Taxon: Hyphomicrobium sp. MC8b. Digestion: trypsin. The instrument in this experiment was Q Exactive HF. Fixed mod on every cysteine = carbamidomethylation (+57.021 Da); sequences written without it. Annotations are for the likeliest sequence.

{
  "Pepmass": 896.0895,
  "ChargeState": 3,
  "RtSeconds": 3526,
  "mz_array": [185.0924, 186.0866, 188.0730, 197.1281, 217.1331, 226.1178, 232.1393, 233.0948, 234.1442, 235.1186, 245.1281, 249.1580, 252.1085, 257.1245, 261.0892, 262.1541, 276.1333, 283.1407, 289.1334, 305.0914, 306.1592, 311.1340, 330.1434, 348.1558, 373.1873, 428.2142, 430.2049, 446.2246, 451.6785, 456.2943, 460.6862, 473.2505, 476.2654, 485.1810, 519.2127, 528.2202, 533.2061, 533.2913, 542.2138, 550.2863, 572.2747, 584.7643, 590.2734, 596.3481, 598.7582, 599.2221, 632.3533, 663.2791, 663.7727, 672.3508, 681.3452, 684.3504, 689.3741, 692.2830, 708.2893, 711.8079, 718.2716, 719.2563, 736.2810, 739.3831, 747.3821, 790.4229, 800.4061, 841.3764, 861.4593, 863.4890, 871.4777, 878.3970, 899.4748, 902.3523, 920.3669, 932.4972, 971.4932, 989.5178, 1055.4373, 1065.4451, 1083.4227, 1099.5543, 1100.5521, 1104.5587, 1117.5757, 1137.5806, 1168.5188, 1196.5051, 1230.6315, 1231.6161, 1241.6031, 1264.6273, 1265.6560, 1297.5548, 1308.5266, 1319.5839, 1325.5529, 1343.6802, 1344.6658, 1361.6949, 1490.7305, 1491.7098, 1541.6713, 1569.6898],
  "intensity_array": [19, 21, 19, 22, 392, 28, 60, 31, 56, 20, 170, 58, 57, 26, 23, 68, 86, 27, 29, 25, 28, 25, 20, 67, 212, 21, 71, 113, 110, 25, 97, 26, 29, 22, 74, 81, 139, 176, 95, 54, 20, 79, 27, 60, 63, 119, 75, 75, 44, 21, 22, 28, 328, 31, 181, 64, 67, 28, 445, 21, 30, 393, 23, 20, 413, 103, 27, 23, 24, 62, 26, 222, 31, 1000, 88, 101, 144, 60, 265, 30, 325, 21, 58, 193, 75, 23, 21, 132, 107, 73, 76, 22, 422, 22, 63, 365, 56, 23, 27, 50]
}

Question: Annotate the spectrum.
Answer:
185.0924	internal PS
186.0866	internal QG
217.1331	internal PF-CO
233.0948	a2
235.1186	internal HP
245.1281	internal PF
252.1085	internal HN
257.1245	internal QGA
261.0892	b2
276.1333	internal FQ
289.1334	y2-NH3
306.1592	y2
330.1434	internal PSY-H2O
348.1558	internal PSY
373.1873	internal PFQ
430.2049	internal PFQG
451.6785	b8-H2O(2+)
460.6862	b8(2+)
476.2654	y4
485.1810	b4
533.2061	b9-H2O(2+)
533.2913	y5
542.2138	b9(2+)
550.2863	y12-H2O(2+)
598.7582	b10(2+)
599.2221	b5
632.3533	y6
663.2791	b11(2+)
672.3508	y7-NH3
681.3452	y14(2+)
689.3741	y7
708.2893	a6
711.8079	b12(2+)
718.2716	b6-H2O
719.2563	b6-NH3
736.2810	b6
790.4229	y8
861.4593	y9
902.3523	b8-H2O
920.3669	b8
932.4972	y10
989.5178	y11
1055.4373	a9
1083.4227	b9
1099.5543	y12-H2O
1100.5521	y12-NH3
1117.5757	y12
1168.5188	a10
1196.5051	b10
1297.5548	a11
1308.5266	b11-NH3
1325.5529	b11
1343.6802	y14-H2O
1344.6658	y14-NH3
1361.6949	y14
1490.7305	y15
1541.6713	a13
1569.6898	b13

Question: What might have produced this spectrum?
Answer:
1. MESHNHPSYIEPFQGAATGVGGIMR, probability 99%

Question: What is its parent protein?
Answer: Phosphoribosylformylglycinamidine synthase subunit PurL (purL, A0A1I7N3H2, Hyphomicrobium facile), residues 93 to 117; the same sequence is also encoded elsewhere (other genes: 1).